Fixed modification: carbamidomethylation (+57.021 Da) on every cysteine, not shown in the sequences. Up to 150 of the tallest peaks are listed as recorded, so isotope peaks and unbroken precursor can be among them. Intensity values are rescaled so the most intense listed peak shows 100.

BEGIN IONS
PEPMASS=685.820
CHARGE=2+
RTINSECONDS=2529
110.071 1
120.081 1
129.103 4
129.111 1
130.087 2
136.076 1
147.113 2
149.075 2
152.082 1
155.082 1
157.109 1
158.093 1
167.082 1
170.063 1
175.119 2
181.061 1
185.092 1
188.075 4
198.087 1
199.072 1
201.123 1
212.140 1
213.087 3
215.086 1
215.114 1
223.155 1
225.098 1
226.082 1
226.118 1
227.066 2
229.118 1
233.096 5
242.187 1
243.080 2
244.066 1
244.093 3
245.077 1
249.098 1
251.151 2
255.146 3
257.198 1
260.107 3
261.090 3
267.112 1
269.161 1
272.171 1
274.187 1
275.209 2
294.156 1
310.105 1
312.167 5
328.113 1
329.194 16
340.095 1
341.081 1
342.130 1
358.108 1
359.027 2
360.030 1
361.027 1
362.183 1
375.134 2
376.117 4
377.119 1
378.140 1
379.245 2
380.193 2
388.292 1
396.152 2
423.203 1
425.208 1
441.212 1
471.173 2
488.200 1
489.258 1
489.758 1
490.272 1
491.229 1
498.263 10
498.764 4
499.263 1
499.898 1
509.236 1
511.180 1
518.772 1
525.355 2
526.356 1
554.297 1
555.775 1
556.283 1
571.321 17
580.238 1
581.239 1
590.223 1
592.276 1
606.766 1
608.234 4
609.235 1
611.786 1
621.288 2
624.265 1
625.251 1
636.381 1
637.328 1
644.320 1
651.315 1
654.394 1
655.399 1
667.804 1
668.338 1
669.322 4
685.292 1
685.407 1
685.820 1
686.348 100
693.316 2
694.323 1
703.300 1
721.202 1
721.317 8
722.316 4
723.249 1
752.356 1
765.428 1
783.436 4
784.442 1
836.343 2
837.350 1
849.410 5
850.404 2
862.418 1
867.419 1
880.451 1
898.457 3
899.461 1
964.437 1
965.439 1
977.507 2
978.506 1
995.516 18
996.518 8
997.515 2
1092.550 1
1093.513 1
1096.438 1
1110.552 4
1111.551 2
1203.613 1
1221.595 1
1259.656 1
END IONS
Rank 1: MQ[Deamidated]DPDEEHLKK (confidence 0.55); else MQDPDEEHLKK isolated at M+1 (confidence 0.40)
The extra dalton could be deamidation or an isotope peak.
Source protein: PDZ and LIM domain protein 7 (PDLIM7, Q9NR12) | Location: 179-189 | Species: Homo sapiens
Peak assignments for the first candidate: 995.516 y(8), 498.263 y(8)++, 721.317 int. PDEEHL, 996.518 y(8) iso1, 233.096 a(2), 498.764 y(8)++ iso1, 783.436 y(6), 376.117 b(3), 129.103 y(1)-H2O, 1110.552 y(9), 608.234 int. PDEEH, 722.316 int. PDEEHL iso1, 261.090 b(2), 898.457 y(7), 147.113 y(1), 525.355 y(4), 1111.551 y(9) iso1, 130.087 y(1)-NH3, 243.080 b(2)-H2O, 275.209 y(2), 977.507 y(8)-H2O, 997.515 y(8) iso2, 380.193 int. EHL, 471.173 int. PDEE, 379.245 int. HLK, 396.152 int. EEH, 358.108 b(3)-H2O, 110.071 Imm-H, 784.442 y(6) iso1, 654.394 y(5), 685.820 prec++, 342.130 int. Q[Deamidated]DP, 489.258 y(8)-H2O++, 555.775 y(9)++, 378.140 int. EEH-H2O, 489.758 y(8)-H2O++ iso1, 899.461 y(7) iso1, 765.428 y(6)-H2O, 328.113 int. DPD, 509.236 int. EEHL, 978.506 y(8)-H2O iso1, 388.292 y(3), 1093.513 y(9)-NH3, 257.198 y(2)-H2O, 526.356 y(4) iso1, 636.381 y(5)-H2O, 511.180 int. DEEH, 609.235 int. PDEEH iso1, 377.119 b(3) iso1, 611.786 y(10)-NH3++, 655.399 y(5) iso1, 244.066 b(2)-NH3, 499.263 y(8)++ iso2, 880.451 y(7)-H2O, 362.183 int. EHL-H2O

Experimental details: Organism: Homo sapiens. Which fragmentation method? HCD.